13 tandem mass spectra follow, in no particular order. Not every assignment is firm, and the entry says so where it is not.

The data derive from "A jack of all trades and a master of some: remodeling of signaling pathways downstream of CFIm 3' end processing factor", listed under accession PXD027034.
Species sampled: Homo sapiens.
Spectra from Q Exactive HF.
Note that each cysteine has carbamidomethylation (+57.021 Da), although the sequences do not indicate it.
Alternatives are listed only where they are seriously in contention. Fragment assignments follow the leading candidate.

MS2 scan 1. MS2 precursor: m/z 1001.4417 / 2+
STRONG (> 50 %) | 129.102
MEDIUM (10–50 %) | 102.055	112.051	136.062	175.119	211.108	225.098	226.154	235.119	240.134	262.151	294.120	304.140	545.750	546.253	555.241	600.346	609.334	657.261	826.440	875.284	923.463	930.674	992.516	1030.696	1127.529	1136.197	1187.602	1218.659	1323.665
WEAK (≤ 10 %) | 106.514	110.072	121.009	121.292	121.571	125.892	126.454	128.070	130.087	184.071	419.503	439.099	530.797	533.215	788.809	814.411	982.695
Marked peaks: nothing assigned
Hits: unidentified

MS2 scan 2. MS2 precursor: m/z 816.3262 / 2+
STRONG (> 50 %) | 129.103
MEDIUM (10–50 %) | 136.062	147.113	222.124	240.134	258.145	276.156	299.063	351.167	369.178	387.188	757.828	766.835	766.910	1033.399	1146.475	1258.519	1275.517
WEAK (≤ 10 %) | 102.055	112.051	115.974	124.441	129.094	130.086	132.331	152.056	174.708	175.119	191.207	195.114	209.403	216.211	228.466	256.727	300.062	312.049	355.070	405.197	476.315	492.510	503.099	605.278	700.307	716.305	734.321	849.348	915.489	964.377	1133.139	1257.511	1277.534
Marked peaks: nothing assigned
Hits: no reliable match

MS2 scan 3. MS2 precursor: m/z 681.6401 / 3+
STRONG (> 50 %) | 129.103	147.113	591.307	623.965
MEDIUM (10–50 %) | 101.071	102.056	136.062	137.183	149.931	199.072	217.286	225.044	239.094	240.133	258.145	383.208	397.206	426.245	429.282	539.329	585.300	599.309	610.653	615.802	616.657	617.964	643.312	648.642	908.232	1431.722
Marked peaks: nothing assigned
Hits: not identified

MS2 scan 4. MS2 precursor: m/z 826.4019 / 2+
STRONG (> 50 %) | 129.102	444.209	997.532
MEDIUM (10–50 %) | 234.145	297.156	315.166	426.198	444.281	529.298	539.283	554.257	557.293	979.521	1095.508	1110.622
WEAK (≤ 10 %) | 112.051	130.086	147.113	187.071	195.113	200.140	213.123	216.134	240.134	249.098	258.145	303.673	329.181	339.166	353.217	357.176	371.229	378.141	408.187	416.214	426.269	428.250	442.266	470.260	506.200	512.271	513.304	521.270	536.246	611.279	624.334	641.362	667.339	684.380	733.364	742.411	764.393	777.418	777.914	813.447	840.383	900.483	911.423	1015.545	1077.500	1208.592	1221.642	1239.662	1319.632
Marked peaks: 997.532 (y10-H3PO4); 129.102 (y1-H2O); 444.209 (b4); 557.293 (b5); 1095.508 (y10); 426.198 (b4-H2O); 444.281 (y4); 315.166 (b3); 234.145 (y2); 539.283 (b5-H2O); 529.298 (a5); 1110.622 (y11-H3PO4); 297.156 (b3-H2O); 371.229 (int(KEI)); 1077.500 (y10-H2O); 1239.662 (y12-H3PO4); 513.304 (y5-H3PO4); 742.411 (y7-H3PO4); 1208.592 (y11); 777.914 (parent-H3PO4++ iso1); 147.113 (y1); 900.483 (y9-H3PO4); 200.140 (int(AK)); 240.134 (int(KE-H2O)); 442.266 (int(AKEI)); 777.418 (parent-H3PO4++); 378.141 (int(S(ph)PI)); 1319.632 (y12-H2O); 813.447 (y8-H3PO4); 684.380 (y13-H3PO4++); 840.383 (y7); 130.086 (y1-NH3); 641.362 (y6-H3PO4); 611.279 (y5); 506.200 (int(QS(ph)PI)); 258.145 (int(KE)); 357.176 (int(PSAT)); 329.181 (int(AKE)); 416.214 (a4); 911.423 (y8); 353.217 (int(KEI-H2O)); 187.071 (b2); 426.269 (y4-H2O); 733.364 (y13++); 216.134 (y2-H2O)
Hits:
  DAKEIPSATQS(ph)PISK	99%
Matched intensity: 87%; Source protein: Myb-binding protein 1A (MYBBP1A, Q9BQG0); Protein's organism: Homo sapiens

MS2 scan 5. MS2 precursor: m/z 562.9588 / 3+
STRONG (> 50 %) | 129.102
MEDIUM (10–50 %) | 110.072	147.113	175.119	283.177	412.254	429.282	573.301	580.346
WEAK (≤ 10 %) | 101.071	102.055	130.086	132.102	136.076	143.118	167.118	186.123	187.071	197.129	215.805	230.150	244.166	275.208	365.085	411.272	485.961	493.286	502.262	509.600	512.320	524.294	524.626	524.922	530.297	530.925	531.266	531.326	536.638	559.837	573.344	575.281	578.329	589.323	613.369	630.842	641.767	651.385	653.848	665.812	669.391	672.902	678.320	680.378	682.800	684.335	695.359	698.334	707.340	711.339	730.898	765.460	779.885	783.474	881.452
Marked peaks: 129.102 (y1-H2O); 429.282 (y4); 412.254 (b4-H3PO4); 147.113 (y1); 283.177 (int(PGK)); 580.346 (b6-H3PO4); 730.898 (y14-H3PO4++); 130.086 (y1-NH3); 512.320 (y5-H3PO4); 881.452 (y8); 711.339 (y6); 678.320 (b6); 275.208 (y2); 411.272 (y4-H2O); 680.378 (y13-H3PO4++); 630.842 (y12-H3PO4++); 230.150 (b2); 783.474 (y8-H3PO4); 589.323 (y11++); 613.369 (y6-H3PO4); 530.297 (parent-H3PO4+++); 779.885 (y14++)
Hits:
  KTVT(ph)PAKAVTT(ph)PGKK	90%
  KTVT(ph)PAKAVT(ph)TPGKK	5%
Matched intensity: 53%; Source protein: Nucleolin (NCL, P19338); Protein's organism: Homo sapiens

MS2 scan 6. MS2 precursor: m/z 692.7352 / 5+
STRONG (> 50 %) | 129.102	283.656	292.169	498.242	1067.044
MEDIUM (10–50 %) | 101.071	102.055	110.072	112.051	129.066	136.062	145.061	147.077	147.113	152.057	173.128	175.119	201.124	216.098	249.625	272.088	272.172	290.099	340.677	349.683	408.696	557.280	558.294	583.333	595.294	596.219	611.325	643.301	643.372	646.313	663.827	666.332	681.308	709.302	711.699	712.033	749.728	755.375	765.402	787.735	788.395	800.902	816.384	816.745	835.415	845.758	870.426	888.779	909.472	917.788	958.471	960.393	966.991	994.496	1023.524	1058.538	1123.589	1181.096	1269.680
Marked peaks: nothing assigned
Hits: not identified

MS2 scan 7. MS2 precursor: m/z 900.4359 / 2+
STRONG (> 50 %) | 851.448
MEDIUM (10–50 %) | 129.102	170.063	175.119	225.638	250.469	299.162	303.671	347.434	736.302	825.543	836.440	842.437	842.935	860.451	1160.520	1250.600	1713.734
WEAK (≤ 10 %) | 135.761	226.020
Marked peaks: nothing assigned
Hits: unidentified

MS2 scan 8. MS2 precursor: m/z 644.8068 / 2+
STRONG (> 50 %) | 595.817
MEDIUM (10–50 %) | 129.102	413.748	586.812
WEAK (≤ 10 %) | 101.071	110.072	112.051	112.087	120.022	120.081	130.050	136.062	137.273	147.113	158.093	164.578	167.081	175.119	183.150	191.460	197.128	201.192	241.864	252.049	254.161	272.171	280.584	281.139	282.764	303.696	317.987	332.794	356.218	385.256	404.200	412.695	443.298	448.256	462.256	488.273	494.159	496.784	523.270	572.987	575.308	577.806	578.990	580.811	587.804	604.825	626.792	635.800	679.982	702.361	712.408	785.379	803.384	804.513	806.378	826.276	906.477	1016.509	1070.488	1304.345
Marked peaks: nothing assigned
Hits: unidentified

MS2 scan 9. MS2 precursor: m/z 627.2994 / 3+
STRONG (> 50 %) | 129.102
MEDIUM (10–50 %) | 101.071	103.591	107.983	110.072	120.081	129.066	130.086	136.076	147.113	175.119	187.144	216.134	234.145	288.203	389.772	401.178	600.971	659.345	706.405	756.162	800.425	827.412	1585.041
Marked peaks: nothing assigned
Hits: no reliable match

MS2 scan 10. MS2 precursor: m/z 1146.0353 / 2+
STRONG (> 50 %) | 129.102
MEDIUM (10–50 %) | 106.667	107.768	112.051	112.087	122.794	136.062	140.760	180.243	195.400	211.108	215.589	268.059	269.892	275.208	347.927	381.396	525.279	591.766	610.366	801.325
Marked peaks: nothing assigned
Hits: unassigned

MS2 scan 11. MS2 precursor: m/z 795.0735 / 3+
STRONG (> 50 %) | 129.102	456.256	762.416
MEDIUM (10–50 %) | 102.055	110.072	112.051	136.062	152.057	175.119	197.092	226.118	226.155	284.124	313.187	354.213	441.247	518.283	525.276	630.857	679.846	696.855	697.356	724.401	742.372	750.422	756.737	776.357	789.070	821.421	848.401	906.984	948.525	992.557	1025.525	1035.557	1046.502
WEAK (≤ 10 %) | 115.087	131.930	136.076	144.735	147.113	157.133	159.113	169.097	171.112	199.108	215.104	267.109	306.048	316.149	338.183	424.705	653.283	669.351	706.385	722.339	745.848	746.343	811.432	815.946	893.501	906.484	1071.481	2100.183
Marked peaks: 456.256 (y4); 762.416 (parent-H3PO4+++); 226.155 (int(PK)); 226.118 (int(PQ)); 948.525 (y9-H3PO4); 175.119 (y1); 354.213 (int(PQK)); 1025.525 (b10); 284.124 (b3-H2O); 750.422 (y7-H3PO4); 679.846 (y12++); 789.070 (parent-H2O+++); 742.372 (b7); 1046.502 (y9); 630.857 (y12-H3PO4++); 821.421 (y15++); 518.283 (y10-H3PO4++); 441.247 (int(SPQK)); 525.276 (y5-H3PO4); 848.401 (y7); 992.557 (y19-H3PO4++); 1035.557 (y10-H3PO4); 197.092 (b2-H2O); 313.187 (int(KSP)); 424.705 (y7++); 815.946 (y16-H3PO4++); 215.104 (b2); 669.351 (b13++); 171.112 (int(PT-CO)); 199.108 (int(PT))
Hits:
  (ac)-ATSPQKSPSVPKSPTPKS(ph)PPSR	99%
Matched intensity: 58%; Source protein: Alpha-parvin (PARVA, Q9NVD7); Protein's organism: Homo sapiens

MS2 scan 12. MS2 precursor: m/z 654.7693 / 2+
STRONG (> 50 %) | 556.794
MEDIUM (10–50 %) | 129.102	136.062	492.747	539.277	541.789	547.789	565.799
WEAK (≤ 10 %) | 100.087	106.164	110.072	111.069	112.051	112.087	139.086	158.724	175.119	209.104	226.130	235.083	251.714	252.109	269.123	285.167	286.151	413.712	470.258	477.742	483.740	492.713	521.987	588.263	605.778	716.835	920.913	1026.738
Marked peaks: nothing assigned
Hits: no confident match

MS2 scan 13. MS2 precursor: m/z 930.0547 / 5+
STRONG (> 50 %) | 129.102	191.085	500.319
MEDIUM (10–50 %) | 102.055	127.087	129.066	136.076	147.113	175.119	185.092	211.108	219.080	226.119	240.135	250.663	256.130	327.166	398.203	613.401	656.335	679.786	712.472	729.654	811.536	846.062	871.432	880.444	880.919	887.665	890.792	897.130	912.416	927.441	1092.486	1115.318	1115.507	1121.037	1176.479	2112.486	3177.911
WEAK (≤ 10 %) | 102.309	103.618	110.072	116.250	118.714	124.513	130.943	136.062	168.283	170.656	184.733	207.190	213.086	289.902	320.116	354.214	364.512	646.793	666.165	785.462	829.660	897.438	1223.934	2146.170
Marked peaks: nothing assigned
Hits: unassigned